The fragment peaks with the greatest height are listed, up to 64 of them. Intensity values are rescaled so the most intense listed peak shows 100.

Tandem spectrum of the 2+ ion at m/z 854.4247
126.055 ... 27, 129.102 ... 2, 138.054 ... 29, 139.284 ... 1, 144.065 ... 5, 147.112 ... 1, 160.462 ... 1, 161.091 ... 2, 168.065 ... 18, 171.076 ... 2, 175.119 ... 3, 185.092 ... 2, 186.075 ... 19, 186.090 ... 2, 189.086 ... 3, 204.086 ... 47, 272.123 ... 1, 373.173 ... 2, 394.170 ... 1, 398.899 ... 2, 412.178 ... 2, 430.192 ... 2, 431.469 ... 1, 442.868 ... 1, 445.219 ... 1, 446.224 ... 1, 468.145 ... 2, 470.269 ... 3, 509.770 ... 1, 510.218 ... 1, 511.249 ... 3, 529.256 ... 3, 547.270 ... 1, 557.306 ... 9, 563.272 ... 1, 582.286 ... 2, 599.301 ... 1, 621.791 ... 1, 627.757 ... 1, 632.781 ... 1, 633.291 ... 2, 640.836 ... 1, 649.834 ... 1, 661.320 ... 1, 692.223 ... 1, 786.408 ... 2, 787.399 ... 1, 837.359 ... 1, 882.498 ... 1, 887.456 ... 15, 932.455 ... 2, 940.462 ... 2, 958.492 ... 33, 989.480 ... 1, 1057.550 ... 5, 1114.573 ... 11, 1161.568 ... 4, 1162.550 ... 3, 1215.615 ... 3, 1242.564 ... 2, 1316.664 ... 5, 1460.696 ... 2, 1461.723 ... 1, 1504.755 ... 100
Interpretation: TSTTGVATTQSPTPR plus O-linked sugar of composition HexNAc1 (+203.079 Da), site not determined
Confidence: 90%
Observed mass: 1706.835 Da
What each peak is: 138.05 [HexNAc fragment oxonium], 144.07 [HexNAc fragment oxonium], 161.09 [a2], 168.07 [HexNAc-2H2O oxonium], 171.08 [b2-H2O], 175.12 [y1], 185.09 [internal SP], 186.08 [HexNAc-H2O oxonium], 189.09 [b2], 204.09 [HexNAc oxonium], 272.12 [b3-H2O], 373.17 [b4-H2O], 430.19 [b5-H2O], 470.27 [y4], 529.26 [b6-H2O], 547.27 [b6], 557.31 [y5], 649.83 [y13-H2O(2+)], 786.41 [y7], 887.46 [y8], 958.49 [y9], 1057.55 [y10], 1114.57 [y11], 1215.62 [y12], 1316.66 [y13], 1504.76 [Y0]

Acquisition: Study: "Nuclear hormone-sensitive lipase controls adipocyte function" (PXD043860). organism=Homo sapiens. Proteolysis: trypsin. MS used: Q Exactive. Multiply charged fragments may be listed at their singly charged m/z, since the data were charge-deconvoluted.